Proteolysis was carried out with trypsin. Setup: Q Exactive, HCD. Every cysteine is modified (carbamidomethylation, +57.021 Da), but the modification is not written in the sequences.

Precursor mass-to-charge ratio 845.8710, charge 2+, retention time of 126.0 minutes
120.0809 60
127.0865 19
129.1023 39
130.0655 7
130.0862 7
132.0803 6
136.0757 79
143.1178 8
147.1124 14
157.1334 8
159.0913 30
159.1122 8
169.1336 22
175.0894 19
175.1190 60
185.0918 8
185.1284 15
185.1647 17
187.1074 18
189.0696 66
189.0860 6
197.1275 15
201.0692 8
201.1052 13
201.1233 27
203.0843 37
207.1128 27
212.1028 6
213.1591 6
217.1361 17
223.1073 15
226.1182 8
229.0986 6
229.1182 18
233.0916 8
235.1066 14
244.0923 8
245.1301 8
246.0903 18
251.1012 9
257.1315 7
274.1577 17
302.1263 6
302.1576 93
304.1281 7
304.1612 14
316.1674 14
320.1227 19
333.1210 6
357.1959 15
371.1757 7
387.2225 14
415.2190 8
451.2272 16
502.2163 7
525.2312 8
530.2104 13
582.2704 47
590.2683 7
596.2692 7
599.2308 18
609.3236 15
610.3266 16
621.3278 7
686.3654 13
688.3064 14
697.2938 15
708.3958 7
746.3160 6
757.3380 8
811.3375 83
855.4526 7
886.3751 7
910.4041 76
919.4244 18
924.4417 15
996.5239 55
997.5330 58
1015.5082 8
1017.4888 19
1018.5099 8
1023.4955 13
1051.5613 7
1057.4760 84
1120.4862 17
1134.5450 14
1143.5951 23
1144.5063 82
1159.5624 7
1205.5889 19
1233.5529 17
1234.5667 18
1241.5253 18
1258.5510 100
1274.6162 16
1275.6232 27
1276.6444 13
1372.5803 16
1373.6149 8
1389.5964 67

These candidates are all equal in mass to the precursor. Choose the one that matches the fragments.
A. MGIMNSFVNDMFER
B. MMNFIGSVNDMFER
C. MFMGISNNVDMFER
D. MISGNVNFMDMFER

Result: A, MGIMNSFVNDMFER. Looking at matched b and y ions, we get 13 for A, 7 for B, 6 for C and 6 for D.

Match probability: 99%
Ion assignments: y1 175.1190, y2 304.1612, y3 451.2272, y4 582.2704, y5 697.2938, y6 811.3375, y7 910.4041, y8 1057.4760, y9 1144.5063, y10 1258.5510, y11 1389.5964, b2 189.0696, b3 302.1576, y10-NH3 1241.5253, y11-NH3 1372.5803, b5-NH3 530.2104, a3 274.1577, internal SF-CO 207.1128, internal IM-CO 217.1361, internal SF 235.1066, internal IM 245.1301, internal MN 246.0903, internal MNS 333.1210, imm. F 120.0809